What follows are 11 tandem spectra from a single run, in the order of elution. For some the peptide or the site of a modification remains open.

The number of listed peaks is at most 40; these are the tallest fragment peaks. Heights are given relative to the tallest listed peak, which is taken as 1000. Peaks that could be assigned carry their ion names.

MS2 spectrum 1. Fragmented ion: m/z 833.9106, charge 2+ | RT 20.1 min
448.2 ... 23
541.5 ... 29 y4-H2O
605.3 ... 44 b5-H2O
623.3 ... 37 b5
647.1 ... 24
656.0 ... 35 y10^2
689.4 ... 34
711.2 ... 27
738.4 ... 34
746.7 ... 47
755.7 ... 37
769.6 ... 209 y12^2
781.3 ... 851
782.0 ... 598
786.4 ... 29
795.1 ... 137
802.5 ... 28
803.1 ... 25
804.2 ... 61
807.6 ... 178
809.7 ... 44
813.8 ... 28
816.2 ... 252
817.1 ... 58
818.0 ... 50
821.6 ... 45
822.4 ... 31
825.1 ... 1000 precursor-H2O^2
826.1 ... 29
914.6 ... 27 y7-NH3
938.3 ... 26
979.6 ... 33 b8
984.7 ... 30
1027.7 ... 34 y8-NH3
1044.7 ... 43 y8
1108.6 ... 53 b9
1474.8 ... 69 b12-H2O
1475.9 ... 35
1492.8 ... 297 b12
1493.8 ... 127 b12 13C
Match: EVQHEINEEIRDR
Chance of being right: 0.99
Formula: C68H111N23O26; Monoisotopic mass: 1665.8071 Da; Explained intensity: 42%; Bond coverage: 6 of 12; Taxon: Eubacterium limosum

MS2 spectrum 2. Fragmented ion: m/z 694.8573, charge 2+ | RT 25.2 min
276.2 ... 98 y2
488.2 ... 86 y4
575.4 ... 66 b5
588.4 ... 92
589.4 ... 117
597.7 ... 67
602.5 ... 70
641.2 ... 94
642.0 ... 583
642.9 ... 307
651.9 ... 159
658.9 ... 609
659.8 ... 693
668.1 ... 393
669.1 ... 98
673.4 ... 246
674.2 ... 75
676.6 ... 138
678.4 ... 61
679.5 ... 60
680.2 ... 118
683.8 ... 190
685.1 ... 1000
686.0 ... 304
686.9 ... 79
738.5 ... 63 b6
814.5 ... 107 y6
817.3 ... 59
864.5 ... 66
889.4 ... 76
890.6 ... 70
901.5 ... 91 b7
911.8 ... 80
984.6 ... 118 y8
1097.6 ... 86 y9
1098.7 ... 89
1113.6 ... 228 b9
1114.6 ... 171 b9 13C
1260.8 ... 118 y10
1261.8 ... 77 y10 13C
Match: KYLGLYYPDEK
Chance of being right: 0.90
Formula: C67H97N13O19; Monoisotopic mass: 1387.7024 Da; Explained intensity: 18%; Bond coverage: 7 of 10

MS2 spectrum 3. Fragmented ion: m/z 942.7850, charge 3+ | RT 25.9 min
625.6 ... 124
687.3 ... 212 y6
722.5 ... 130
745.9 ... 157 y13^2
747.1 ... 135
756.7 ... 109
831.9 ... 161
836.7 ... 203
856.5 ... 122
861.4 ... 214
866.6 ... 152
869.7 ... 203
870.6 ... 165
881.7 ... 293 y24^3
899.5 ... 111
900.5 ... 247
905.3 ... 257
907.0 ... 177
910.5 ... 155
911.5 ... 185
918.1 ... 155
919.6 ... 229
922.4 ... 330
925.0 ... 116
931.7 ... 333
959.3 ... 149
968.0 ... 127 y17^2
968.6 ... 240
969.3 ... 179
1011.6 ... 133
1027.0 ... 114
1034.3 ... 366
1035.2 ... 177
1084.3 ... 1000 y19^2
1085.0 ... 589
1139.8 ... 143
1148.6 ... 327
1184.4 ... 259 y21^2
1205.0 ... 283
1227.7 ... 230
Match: AITSSTVTMTNQTM(+15.99)GSVHYISPEQAR
Chance of being right: 0.55

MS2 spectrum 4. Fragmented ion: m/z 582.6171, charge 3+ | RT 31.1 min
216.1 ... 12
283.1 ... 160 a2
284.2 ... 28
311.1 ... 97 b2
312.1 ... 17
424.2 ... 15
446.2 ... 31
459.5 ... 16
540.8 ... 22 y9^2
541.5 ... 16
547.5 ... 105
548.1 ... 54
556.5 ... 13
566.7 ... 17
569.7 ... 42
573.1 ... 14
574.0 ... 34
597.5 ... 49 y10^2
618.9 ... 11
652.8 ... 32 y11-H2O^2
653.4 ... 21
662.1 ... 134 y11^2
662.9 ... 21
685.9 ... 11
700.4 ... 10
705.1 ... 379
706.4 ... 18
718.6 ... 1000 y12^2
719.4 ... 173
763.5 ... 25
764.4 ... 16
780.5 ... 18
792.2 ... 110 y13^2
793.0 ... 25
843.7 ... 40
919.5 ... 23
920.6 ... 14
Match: YFLELYHGPTC(+57.02)AFK
Chance of being right: 0.99
Formula: C84H116N18O21S; Monoisotopic mass: 1744.8283 Da; Explained intensity: 57%; Bond coverage: 5 of 13

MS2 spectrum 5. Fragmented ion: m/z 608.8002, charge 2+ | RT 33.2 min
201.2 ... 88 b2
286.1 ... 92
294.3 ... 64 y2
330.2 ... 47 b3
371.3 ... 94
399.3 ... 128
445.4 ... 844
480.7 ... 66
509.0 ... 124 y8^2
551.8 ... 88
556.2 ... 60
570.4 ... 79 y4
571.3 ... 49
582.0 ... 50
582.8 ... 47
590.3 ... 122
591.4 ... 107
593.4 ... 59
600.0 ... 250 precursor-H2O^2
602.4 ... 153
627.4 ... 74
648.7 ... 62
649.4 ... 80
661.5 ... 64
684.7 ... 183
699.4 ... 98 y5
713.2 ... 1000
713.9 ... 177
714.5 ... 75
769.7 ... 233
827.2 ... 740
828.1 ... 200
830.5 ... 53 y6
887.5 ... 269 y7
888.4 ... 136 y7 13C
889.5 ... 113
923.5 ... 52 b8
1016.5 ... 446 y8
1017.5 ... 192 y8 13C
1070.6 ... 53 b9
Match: SLEGMEYLFK
Chance of being right: 0.99
Formula: C56H85N11O17S; Monoisotopic mass: 1215.5846 Da; Explained intensity: 28%; Bond coverage: 7 of 9

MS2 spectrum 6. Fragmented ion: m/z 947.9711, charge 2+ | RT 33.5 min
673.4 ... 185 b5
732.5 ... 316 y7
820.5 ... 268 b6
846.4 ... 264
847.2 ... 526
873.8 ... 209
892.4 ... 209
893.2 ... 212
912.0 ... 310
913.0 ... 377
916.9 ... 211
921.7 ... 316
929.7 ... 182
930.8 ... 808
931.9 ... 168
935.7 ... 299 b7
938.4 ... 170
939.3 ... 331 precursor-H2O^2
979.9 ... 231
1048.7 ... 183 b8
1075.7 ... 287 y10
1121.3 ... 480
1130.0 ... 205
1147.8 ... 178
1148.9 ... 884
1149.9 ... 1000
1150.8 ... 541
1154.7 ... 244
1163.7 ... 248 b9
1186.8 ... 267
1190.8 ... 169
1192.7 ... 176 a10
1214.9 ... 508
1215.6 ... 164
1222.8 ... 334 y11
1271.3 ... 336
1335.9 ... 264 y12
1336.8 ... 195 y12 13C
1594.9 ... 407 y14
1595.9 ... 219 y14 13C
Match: YHC(+57.02)VLFDLDGTLLNSK
Chance of being right: 0.90
Formula: C85H131N21O26S; Monoisotopic mass: 1893.9295 Da; Explained intensity: 29%; Bond coverage: 7 of 15

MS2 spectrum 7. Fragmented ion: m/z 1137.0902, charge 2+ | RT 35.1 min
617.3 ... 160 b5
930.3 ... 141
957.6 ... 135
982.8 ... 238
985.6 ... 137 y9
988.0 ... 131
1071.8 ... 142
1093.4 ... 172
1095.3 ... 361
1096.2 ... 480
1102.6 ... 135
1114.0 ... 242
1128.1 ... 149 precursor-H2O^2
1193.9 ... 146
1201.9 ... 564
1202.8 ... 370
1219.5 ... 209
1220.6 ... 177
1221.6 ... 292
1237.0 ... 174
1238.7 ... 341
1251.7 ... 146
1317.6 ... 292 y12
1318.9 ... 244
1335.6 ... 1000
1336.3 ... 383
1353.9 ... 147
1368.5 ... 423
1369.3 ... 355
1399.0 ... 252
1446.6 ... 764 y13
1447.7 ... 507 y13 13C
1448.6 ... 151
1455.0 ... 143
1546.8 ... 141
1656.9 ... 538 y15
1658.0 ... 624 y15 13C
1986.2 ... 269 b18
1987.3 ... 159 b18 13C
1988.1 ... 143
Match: KIDEMPIEGFQGEAVIIDLR
Chance of being right: 0.90
Formula: C101H165N25O32S; Monoisotopic mass: 2272.1773 Da; Explained intensity: 31%; Bond coverage: 5 of 19; Taxon: Eubacterium limosum

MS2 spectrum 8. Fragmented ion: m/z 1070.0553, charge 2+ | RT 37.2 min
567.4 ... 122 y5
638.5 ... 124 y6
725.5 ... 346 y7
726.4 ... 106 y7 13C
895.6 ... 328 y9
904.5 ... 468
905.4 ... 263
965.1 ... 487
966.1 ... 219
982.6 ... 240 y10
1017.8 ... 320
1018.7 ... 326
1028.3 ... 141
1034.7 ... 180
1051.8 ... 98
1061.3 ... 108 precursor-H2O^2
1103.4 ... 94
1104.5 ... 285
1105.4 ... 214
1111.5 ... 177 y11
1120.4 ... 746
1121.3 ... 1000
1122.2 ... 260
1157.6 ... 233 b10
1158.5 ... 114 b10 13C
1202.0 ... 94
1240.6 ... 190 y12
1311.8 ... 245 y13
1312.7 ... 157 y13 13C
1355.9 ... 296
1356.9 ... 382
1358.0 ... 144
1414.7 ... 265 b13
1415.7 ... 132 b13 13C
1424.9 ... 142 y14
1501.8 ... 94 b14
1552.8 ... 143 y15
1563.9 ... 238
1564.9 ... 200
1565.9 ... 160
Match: LMTLQQLAEESGISAGYISK
Chance of being right: 0.99
Formula: C93H155N23O32S; Monoisotopic mass: 2138.0929 Da; Explained intensity: 33%; Bond coverage: 10 of 19; Taxon: Eubacterium limosum

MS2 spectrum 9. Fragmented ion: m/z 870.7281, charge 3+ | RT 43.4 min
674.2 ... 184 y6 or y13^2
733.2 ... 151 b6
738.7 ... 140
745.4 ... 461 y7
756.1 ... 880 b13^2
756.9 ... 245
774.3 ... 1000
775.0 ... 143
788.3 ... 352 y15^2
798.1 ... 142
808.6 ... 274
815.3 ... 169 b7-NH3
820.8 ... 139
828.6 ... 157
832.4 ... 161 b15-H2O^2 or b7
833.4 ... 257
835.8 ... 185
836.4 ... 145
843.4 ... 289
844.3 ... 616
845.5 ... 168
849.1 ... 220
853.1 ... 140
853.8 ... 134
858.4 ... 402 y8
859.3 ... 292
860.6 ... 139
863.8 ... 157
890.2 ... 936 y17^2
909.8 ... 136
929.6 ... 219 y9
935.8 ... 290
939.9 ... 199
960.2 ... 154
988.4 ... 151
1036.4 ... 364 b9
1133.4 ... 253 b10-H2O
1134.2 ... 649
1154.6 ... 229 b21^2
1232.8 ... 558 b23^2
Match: DENNEMVGFDIDMGNAIAEELGVK
Chance of being right: 0.90
Formula: C109H172N28O42S2; Monoisotopic mass: 2609.1625 Da; Explained intensity: 45%; Bond coverage: 9 of 23; Taxon: Eubacterium limosum

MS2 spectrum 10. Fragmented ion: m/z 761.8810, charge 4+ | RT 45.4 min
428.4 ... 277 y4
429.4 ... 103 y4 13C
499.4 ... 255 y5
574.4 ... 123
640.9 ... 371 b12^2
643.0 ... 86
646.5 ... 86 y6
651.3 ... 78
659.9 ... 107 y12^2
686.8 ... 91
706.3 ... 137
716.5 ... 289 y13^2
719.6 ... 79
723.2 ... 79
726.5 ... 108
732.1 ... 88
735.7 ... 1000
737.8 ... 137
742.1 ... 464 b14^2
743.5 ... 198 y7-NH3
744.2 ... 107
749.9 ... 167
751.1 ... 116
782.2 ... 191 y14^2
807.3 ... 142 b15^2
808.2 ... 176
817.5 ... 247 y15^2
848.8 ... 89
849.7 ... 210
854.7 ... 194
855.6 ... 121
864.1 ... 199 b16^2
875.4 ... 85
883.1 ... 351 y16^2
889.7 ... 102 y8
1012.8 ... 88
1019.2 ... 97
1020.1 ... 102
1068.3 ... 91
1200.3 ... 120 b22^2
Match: ILGEAQALQDQLMAMIDQDAENFAPLAK
Chance of being right: 0.90
Formula: C132H214N34O44S2; Monoisotopic mass: 3043.4995 Da; Explained intensity: 49%; Bond coverage: 9 of 27

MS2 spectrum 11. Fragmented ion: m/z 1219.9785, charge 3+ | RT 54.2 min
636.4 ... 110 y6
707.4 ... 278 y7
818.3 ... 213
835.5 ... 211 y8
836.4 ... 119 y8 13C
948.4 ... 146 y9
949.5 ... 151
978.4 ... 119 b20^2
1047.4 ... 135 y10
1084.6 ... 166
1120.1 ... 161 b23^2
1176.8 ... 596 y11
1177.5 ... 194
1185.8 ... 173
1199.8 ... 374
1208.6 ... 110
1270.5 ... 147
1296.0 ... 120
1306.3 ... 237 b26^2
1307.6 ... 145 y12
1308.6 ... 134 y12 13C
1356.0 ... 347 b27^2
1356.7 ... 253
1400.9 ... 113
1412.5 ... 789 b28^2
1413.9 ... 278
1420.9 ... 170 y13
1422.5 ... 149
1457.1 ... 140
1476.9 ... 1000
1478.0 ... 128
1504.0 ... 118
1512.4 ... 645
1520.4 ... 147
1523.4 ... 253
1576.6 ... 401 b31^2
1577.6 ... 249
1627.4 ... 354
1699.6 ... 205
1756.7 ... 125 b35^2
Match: LGANHPMGPLALGDLIGLDVVLAIMEVLQAETGSDK
Chance of being right: 0.90
Formula: C161H269N41O51S2; Monoisotopic mass: 3656.9158 Da; Explained intensity: 43%; Bond coverage: 11 of 35; Taxon: Eubacterium limosum

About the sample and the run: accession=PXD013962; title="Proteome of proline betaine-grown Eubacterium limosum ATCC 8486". The sample was taken from Eubacterium limosum. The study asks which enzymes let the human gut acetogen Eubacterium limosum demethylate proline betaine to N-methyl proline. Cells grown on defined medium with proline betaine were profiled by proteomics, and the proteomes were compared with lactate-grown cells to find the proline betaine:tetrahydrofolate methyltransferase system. Recorded for this sample: strain: ATCC 8486; material: cells; medium: defined medium with 50 mM proline betaine; treatment: growth substrate proline betaine. Digestion was done with trypsin. These spectra were measured on Orbitrap Fusion. MS2 resolution: low (0.5 m/z tolerance).